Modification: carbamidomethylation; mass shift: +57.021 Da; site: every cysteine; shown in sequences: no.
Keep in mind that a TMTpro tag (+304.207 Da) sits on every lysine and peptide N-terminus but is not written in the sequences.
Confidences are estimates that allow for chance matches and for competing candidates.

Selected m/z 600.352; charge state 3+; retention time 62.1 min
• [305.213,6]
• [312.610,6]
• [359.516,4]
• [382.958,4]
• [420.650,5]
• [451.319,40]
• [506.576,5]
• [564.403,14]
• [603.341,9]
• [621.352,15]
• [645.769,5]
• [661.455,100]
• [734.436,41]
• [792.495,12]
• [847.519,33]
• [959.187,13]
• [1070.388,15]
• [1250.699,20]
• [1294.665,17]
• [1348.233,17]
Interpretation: TQSILCMPIK
Posterior probability: 99%
Calculated monoisotopic mass: 1798.0342 Da; Bonds covered: 7 of 9; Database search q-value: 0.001; Organism: Homo sapiens; Residues the ladder does not order: T1-S3
Marked peaks: 305.21 (intact tag), 451.32 (y_1), 564.40 (y_2), 603.34 (b_3-H2O), 621.35 (b_3), 661.46 (y_3), 734.44 (b_4), 792.50 (y_4), 847.52 (b_5)

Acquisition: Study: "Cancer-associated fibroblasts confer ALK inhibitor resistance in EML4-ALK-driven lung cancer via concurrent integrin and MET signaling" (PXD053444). This one is from Homo sapiens. The sample: run type: fraction series; extract: whole proteome (no phospho-enrichment); tmt channels: vehicle (DMSO) or ALK inhibitor (AL1), monoculture or coculture with fibroblasts, 4 replicates each; fraction: 01. Digestion of the proteins employed trypsin. MS used: Q Exactive.